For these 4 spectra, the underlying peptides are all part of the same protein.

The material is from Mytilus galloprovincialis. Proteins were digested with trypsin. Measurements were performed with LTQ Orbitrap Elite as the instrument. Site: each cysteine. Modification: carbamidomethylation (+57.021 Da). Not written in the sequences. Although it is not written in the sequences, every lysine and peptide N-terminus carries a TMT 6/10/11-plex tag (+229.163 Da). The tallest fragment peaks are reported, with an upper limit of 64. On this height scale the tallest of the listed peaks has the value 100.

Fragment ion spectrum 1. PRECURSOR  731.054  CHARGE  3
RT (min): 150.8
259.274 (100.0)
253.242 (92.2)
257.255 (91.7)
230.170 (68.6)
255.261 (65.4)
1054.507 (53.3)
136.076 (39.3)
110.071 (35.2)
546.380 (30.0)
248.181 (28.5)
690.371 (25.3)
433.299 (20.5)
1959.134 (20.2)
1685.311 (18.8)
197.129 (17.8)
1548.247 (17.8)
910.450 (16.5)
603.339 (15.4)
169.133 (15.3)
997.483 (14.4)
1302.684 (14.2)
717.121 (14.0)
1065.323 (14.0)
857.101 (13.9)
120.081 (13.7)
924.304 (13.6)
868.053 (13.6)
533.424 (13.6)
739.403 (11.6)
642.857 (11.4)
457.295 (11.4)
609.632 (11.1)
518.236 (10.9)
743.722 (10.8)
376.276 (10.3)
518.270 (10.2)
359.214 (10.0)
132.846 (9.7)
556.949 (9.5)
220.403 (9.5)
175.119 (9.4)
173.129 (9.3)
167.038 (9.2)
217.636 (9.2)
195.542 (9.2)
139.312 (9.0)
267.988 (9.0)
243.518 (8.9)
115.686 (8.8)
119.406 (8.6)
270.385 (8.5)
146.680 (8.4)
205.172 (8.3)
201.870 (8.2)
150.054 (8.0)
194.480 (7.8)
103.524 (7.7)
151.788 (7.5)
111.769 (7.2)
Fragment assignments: y1 +K at 376.28, y2 +G at 433.30, y3 +L at 546.38, b1 +E at 359.21, b3 +IM at 603.34, b4 +S at 690.37, b6 +YG at 910.45, b7 +S at 997.48, b8 +G at 1054.51, immonium Y at 136.08, intact tag at 230.17
Proposed sequence: EIMSYGSGYGGNSLLGK
Confidence: 0.99

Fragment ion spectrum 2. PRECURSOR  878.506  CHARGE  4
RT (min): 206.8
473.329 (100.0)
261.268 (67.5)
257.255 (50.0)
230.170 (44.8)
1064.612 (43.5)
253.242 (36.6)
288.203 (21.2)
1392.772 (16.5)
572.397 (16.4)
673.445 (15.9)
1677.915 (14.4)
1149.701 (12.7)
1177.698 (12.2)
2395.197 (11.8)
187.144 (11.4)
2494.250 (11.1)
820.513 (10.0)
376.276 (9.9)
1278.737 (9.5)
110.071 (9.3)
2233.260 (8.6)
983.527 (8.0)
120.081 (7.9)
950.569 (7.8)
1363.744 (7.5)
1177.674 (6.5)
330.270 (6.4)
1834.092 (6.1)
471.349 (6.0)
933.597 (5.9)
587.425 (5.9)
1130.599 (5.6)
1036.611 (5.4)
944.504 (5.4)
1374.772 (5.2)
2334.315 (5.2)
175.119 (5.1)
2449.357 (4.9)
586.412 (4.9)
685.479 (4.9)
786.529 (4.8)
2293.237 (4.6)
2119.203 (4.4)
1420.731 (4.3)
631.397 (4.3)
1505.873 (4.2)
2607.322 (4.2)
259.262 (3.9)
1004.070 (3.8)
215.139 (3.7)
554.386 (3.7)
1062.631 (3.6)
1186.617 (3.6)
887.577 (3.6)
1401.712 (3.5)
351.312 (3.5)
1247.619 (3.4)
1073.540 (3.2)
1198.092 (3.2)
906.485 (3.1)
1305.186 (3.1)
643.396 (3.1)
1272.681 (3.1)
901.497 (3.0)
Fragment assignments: y1 +K at 376.28, y2 +P at 473.33, y3 +I at 586.41, y4 +S at 673.45, y5 +F at 820.51, y6 +L at 933.60, y7 +E at 1062.63, y8 +D at 1177.67, y9 +W at 1363.74, y11 +LK at 1834.09, y14 +LGD at 2119.20, y15 +N at 2233.26, b1 +K at 587.43, b4 +ESF at 950.57, b5 +N at 1064.61, b6 +L at 1177.70, b7 +T at 1278.74, b8 +N at 1392.77, b9 +L at 1505.87, b11 +GD at 1677.92, b14 +LKW at 2334.32, b15 +D at 2449.36, b8-H2O at 1374.77, a5 at 1036.61, a6 at 1149.70, LT-CO internal at 187.14, LT internal at 215.14, LK internal at 471.35, GDLK internal at 643.40, immonium F at 120.08, intact tag at 230.17
Proposed sequence: KESFNLTNLGDLKWDELFSIPK
Confidence: 0.99

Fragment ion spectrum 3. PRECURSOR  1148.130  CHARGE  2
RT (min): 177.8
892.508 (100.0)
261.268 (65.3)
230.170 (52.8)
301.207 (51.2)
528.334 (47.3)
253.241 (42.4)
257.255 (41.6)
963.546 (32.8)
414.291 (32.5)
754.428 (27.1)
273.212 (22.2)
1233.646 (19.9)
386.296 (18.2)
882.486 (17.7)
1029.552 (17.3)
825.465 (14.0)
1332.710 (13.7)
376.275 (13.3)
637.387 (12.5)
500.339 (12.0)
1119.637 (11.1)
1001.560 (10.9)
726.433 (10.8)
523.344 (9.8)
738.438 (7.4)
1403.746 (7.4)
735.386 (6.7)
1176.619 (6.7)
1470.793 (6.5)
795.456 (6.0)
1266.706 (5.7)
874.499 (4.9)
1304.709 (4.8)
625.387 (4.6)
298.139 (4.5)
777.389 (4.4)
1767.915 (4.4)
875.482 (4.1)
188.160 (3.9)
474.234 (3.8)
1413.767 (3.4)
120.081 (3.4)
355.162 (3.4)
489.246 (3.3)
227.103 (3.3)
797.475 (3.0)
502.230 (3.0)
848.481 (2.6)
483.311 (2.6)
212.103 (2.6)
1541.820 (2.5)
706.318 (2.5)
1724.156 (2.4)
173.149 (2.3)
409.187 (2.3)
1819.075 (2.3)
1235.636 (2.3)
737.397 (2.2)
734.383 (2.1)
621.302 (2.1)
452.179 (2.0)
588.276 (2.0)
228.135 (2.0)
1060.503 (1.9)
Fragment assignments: y1 +K at 376.28, y2 +F at 523.34, y3 +N at 637.39, y4 +T at 738.44, y5 +G at 795.46, y6 +P at 892.51, y7 +A at 963.55, y9 +GV at 1119.64, y10 +F at 1266.71, y11 +F at 1413.77, y12 +G at 1470.79, y13 +A at 1541.82, y15 +PE at 1767.92, b1 +A at 301.21, b2 +I at 414.29, b3 +N at 528.33, b4 +P at 625.39, b5 +E at 754.43, b6 +A at 825.47, b7 +G at 882.49, b8 +F at 1029.55, b9 +F at 1176.62, b10 +G at 1233.65, b11 +V at 1332.71, b12 +A at 1403.75, y6-H2O at 874.50, y6-NH3 at 875.48, b5-NH3 at 737.40, a1 at 273.21, a2 at 386.30, a3 at 500.34, a5 at 726.43, a6 at 797.48, a8 at 1001.56, NP internal at 212.10, PE internal at 227.10, IN internal at 228.14, PEA internal at 298.14, PEAG internal at 355.16, GFFG internal at 409.19, PEAGF internal at 502.23, immonium F at 120.08, intact tag at 230.17
Proposed sequence: AINPEAGFFGVAPGTNFK
Confidence: 0.99

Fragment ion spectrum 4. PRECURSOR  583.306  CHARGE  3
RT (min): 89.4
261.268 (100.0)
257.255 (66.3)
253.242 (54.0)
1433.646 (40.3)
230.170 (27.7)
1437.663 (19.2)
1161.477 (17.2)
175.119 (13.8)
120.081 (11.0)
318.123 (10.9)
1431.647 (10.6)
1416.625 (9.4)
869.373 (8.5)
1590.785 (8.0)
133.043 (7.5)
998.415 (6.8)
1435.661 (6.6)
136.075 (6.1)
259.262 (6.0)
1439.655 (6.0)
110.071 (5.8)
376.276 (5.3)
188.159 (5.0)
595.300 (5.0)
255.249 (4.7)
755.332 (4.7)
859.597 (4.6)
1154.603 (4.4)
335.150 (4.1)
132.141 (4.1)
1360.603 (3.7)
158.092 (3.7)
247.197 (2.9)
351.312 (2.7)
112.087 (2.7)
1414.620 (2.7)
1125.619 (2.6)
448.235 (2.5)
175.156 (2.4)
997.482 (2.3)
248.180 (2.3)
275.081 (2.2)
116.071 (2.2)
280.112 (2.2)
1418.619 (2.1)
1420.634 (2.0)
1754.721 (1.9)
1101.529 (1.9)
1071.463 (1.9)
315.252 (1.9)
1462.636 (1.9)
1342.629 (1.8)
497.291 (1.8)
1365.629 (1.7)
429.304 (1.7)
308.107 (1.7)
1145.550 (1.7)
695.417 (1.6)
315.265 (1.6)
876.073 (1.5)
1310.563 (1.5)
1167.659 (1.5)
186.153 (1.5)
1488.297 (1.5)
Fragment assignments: y1 +R at 175.12, y2 +C at 335.15, y3 +L at 448.24, y4 +F at 595.30, y5 +C at 755.33, y6 +N at 869.37, y7 +E at 998.42, y8 +Y at 1161.48, b4++ at 497.29, y1-NH3 at 158.09, y2-NH3 at 318.12, immonium R-NH3 at 112.09, immonium F at 120.08, immonium C(cam) at 133.04, immonium Y at 136.08, intact tag at 230.17
Proposed sequence: KYENCFLCR
Confidence: 0.99

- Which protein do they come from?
  phosphoenolpyruvate carboxykinase (GTP) (MGAL_10B018446, A0A8B6CG53).

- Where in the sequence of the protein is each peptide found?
  KYENCFLCR (92-100), EIMSYGSGYGGNSLLGK (249-265), AINPEAGFFGVAPGTNFK (348-365), KESFNLTNLGDLKWDELFSIPK (584-605).

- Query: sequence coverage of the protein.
  Out of 646 residues, 66; that is 10%.